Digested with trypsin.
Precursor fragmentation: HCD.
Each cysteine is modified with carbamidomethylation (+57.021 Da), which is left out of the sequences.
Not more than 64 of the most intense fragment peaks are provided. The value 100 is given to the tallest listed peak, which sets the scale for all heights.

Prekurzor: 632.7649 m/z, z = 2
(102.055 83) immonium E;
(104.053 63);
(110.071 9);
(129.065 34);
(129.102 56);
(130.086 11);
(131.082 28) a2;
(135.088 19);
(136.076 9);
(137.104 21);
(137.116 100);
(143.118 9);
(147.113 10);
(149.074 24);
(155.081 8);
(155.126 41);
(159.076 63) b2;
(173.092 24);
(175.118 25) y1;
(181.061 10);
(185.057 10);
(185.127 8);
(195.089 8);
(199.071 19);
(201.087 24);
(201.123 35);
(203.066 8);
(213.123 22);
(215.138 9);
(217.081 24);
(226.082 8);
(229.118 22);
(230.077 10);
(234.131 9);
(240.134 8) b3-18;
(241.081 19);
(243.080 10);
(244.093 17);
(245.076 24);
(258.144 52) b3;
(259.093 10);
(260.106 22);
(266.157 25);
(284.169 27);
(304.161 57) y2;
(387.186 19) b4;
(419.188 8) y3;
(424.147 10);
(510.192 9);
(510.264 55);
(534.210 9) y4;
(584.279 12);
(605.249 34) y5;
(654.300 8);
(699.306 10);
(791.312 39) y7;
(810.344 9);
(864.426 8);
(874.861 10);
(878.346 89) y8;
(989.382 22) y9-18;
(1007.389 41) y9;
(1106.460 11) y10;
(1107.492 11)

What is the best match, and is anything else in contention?
SAVESGQ[Deamidated]ADDER
Posterior probability: 0.99

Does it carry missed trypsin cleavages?
None present.

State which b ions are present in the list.
b2, b3 and b4.